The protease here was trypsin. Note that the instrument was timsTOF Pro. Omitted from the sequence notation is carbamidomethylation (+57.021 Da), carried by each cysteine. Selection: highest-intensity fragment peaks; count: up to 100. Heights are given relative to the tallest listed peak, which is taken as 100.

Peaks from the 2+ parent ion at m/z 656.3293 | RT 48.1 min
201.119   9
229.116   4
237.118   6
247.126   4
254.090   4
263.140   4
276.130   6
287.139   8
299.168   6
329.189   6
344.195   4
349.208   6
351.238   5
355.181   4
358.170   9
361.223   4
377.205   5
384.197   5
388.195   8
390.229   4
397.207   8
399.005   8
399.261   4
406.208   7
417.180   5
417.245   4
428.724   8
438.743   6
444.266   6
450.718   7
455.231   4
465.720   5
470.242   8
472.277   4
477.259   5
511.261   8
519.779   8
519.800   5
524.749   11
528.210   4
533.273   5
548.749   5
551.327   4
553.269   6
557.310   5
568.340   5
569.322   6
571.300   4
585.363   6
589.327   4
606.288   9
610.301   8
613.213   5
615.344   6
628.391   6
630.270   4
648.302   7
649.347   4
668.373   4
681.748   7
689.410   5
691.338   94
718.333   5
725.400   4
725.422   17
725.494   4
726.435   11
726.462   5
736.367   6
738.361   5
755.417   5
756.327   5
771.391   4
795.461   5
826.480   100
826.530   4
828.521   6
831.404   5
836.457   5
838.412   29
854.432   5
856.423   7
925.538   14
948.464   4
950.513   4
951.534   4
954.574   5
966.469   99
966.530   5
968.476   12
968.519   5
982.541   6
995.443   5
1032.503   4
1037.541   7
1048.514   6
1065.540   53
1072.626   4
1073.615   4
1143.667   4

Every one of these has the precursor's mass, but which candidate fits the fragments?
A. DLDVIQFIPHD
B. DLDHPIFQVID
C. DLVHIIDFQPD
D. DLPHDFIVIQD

Best fit: B
b and y ion matches: 2 for A, 8 for B, 2 for C and 2 for D.

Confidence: almost certain
Ions assigned: 247.126 (y2) | 968.519 (y8) | 229.116 (b2) | 691.338 (b6) | 838.412 (b7) | 966.469 (b8) | 1065.540 (b9) | 533.273 (b9++) | 950.513 (y8-H2O) | 948.464 (b8-H2O) | 1048.514 (b9-NH3) | 524.749 (b9-NH3++) | 1037.541 (a9)